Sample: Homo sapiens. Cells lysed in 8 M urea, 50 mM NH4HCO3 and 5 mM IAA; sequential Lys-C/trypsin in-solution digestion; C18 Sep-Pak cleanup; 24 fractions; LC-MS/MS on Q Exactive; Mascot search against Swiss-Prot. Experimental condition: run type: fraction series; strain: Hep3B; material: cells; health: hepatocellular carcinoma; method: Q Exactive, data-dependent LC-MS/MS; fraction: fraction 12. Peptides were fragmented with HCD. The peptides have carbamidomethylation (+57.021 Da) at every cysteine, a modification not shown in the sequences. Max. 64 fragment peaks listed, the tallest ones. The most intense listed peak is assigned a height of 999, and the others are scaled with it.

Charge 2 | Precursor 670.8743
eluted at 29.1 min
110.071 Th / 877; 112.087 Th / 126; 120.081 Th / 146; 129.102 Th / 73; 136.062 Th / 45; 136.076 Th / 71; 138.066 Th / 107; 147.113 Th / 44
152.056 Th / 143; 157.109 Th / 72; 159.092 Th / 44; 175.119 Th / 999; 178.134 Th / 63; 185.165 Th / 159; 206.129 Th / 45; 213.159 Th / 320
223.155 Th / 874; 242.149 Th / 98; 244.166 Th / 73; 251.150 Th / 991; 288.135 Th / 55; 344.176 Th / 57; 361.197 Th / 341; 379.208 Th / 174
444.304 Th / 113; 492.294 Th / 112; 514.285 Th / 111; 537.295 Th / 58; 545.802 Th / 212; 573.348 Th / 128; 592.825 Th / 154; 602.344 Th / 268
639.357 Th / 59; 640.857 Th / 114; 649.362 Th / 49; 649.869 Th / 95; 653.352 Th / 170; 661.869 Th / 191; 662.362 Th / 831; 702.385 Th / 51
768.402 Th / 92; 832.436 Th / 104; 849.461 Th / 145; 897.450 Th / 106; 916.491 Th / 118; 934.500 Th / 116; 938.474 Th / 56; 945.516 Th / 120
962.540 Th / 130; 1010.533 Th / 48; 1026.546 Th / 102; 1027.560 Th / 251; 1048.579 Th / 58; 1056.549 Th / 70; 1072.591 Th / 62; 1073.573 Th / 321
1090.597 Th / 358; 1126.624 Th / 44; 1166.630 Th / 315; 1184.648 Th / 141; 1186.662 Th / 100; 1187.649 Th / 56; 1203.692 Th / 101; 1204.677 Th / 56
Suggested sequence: HLQLFEELRR
Certainty: near certain
Other contenders: none
Explained intensity: 74% | Backbone bonds with an ion: 9 of 9 | From protein: Pyruvate kinase PKM (PKM, P14618) | Location: 391-400 | Species: Homo sapiens | Measured neutral mass: 1339.734 Da | Order not fixed by the main ion series: none
Peaks accounted for: Imm-H 110.071 | Imm-R-NH3 112.087 | Imm-F 120.081 | y1-H2O 157.109 | y1 175.119 | a2 223.155 | int LQ 242.149 | b2 251.150 | b3-H2O 361.197 | b3 379.208 | y3 444.304 | b4 492.294 | y8-NH3²⁺ 537.295 | y8²⁺ 545.802 | y4 573.348 | y9²⁺ 602.344 | b5 639.357 | prec-H2O²⁺ 661.869 | prec-NH3²⁺ 662.362 | y5 702.385 | b6 768.402 | y6-NH3 832.436 | y6 849.461 | b7 897.450 | y7-NH3 945.516 | y7 962.540 | b8 1010.533 | y8-H2O 1072.591 | y8-NH3 1073.573 | y8 1090.597 | b9 1166.630 | y9-NH3 1186.662 | y9 1203.692